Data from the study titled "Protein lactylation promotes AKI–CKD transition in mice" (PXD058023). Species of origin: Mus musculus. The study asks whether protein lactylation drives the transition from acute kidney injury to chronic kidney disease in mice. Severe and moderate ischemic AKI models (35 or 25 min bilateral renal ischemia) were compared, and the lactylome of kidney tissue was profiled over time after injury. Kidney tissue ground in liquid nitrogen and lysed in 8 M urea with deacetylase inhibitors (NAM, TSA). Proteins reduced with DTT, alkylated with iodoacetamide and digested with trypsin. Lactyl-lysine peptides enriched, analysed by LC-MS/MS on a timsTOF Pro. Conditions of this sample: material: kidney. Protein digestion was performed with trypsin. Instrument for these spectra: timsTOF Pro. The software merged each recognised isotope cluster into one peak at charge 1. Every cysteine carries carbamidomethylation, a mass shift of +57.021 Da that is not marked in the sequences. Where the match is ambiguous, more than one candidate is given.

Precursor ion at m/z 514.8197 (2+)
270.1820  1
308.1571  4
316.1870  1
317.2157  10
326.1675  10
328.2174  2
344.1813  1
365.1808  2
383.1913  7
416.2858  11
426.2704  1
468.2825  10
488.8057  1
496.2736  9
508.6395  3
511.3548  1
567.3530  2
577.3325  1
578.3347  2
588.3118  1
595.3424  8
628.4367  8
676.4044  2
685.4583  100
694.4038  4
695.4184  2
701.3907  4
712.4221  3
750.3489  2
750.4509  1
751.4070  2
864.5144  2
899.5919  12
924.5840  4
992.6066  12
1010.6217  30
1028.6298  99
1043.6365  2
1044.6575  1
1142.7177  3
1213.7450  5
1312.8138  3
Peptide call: EK(hib)GIVVGIK - probable
Chemical formula: C47H85N11O14
Calculated monoisotopic mass: 1027.6277 Da
Precursor error: -2.8 ppm
Intensity explained: 73%
Bond coverage: 5 of 8
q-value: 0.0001
Measured neutral mass: 1027.625 Da
Stretches of unproven order: I4-V5, G7-K9
What each peak is: 270.1820 (int(GIV)), 316.1870 (a2), 317.2157 (y3), 326.1675 (b2-H2O), 344.1813 (b2), 383.1913 (b3-H2O), 416.2858 (y4), 496.2736 (b4-H2O), 595.3424 (b5-H2O), 628.4367 (y6), 685.4583 (y7), 712.4221 (b6), 864.5144 (b8-H2O), 899.5919 (y8), 1028.6298 (parent)